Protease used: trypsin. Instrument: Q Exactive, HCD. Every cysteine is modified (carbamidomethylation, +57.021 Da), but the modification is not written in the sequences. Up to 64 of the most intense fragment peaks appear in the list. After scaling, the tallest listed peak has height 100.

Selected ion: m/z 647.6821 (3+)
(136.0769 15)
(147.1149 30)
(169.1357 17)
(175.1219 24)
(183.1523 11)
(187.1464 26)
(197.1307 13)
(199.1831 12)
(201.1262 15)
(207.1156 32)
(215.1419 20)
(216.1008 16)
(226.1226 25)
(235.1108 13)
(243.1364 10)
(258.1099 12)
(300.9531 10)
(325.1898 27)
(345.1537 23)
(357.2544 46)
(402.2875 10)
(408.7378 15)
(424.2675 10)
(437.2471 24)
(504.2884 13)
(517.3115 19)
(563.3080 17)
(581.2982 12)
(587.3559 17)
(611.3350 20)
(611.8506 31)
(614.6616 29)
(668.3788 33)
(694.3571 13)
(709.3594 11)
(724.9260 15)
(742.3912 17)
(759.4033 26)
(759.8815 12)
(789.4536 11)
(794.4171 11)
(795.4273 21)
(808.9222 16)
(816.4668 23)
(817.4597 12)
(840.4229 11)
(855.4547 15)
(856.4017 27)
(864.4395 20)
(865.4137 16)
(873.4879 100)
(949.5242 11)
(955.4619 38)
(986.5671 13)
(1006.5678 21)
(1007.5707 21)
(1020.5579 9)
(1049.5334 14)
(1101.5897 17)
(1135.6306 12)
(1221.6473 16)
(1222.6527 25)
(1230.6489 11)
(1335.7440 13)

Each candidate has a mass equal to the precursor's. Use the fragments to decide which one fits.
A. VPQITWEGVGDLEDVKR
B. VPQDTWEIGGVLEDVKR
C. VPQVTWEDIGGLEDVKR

Answer C: VPQVTWEDIGGLEDVKR.

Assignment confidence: 99%
Ions assigned: a2 169.1357, y1 175.1219, b2 197.1307, b3 325.1898, y3 402.2875, y7^2+ 408.7378, b4 424.2675, y8^2+ 437.2471, y4 517.3115, y16^3+ 614.6616, b6-17 694.3571, y13^2+ 759.4033, y14^2+ 808.9222, y7 816.4668, b7 840.4229, y15-17^2+ 864.4395, y8 873.4879, b8 955.4619, y9 986.5671, y10 1101.5897, y11 1230.6489